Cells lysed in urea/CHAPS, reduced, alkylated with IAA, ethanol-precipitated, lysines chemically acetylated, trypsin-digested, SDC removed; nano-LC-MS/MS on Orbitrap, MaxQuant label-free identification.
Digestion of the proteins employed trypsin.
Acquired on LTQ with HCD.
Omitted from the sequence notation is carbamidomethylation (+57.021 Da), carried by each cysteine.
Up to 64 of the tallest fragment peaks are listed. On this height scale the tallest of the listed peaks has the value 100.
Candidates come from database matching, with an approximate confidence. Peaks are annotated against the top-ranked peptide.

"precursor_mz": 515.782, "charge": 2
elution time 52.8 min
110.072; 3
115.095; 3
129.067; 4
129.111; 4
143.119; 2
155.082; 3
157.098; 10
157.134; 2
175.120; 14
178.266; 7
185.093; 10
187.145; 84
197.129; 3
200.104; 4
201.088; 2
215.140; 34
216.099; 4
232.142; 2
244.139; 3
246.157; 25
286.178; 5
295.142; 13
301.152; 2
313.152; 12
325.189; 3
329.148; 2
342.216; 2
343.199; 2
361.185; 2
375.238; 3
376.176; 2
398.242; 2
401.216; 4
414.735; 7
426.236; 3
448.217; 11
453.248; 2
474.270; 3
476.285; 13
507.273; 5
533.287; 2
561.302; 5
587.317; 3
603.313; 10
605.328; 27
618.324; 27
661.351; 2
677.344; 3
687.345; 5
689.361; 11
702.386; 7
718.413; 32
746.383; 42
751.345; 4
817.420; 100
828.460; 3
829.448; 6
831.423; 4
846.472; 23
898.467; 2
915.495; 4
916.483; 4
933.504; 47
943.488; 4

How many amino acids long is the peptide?
9 residues long.

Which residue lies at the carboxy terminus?
Residue: arginine (R).

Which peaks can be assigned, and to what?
{"175.120": "y1", "375.238": "y3", "476.285": "y4", "605.328": "y5", "718.413": "y6", "846.472": "y7", "933.504": "y8", "185.093": "b2", "313.152": "b3", "426.236": "b4", "587.317": "y5-H2O", "828.460": "y7-H2O", "829.448": "y7-NH3", "414.735": "y7-H2O^2", "915.495": "y8-H2O", "916.483": "y8-NH3", "295.142": "b3-H2O", "157.098": "a2", "398.242": "a4", "507.273": "precursor-NH3^2"}

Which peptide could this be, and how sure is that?
PSQIETSLR - 0.99